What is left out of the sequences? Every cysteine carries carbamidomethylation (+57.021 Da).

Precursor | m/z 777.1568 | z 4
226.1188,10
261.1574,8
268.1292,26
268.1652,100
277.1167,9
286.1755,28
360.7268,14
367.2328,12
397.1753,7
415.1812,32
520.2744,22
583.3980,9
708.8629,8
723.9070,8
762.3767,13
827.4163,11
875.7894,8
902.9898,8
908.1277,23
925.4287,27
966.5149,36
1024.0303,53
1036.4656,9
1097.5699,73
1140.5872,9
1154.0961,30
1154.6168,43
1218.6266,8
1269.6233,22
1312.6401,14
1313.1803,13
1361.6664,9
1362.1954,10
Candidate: VVSVPSTELFDEQSAAYKEAILPNSVRR
Reliability: 0.60
Peak assignments:
226.1188,10 "?"
261.1574,8 "LF internal"
268.1292,26 "?"
268.1652,100 "b3-H2O"
277.1167,9 "?"
286.1755,28 "b3"
360.7268,14 "?"
367.2328,12 "b4-H2O"
397.1753,7 "?"
415.1812,32 "PSTE internal"
520.2744,22 "?"
583.3980,9 "?"
708.8629,8 "?"
723.9070,8 "?"
762.3767,13 "?"
827.4163,11 "?"
875.7894,8 "?"
902.9898,8 "?"
908.1277,23 "?"
925.4287,27 "?"
966.5149,36 "y17++"
1024.0303,53 "y18++"
1036.4656,9 "?"
1097.5699,73 "y19++"
1140.5872,9 "?"
1154.0961,30 "y20++"
1154.6168,43 "?"
1218.6266,8 "y21++"
1269.6233,22 "?"
1312.6401,14 "?"
1313.1803,13 "?"
1361.6664,9 "?"
1362.1954,10 "?"

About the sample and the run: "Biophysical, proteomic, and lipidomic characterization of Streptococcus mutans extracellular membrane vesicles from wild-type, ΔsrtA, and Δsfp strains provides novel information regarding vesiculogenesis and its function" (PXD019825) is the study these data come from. The sample analysed here came from Streptococcus mutans serotype C. Recorded for this sample: material: cytoplasmic membrane; medium: Terleckyj defined medium; genotype: srtA deletion. For digestion, trypsin was used. The instrument used was Q Exactive HF.